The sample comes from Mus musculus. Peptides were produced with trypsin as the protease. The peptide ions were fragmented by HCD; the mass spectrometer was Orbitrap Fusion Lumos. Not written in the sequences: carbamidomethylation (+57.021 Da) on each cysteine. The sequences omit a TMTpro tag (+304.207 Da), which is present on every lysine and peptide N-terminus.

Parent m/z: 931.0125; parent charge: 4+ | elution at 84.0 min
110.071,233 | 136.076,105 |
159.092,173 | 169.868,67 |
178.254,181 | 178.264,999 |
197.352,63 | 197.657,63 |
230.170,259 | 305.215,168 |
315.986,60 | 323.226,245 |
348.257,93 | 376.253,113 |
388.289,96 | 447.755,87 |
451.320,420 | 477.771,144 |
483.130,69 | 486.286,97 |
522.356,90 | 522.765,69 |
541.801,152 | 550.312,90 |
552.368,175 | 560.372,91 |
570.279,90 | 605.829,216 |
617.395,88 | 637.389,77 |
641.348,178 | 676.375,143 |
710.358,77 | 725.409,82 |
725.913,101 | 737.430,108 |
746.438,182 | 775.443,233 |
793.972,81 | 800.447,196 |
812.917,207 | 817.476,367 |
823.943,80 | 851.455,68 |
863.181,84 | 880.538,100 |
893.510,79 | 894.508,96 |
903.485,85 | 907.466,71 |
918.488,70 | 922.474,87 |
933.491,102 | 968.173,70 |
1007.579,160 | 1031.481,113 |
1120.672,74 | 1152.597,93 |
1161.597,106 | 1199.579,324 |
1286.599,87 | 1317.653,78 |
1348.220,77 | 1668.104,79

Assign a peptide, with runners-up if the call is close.
* ALQEAHQQALDDLQAEEDKVNTLTK (0.99)

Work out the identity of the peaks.
110.071,immonium H
305.215,whole tag
348.257,a1
376.253,b1
451.320,y1
477.771,b6++
541.801,b7++
552.368,y2
605.829,b8++
617.395,b3
641.348,b9++
746.438,b4
800.447,b5-NH3
812.917,b12++
817.476,b5
880.538,y5
933.491,b14++

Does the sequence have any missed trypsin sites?
The peptide has 1, after K19.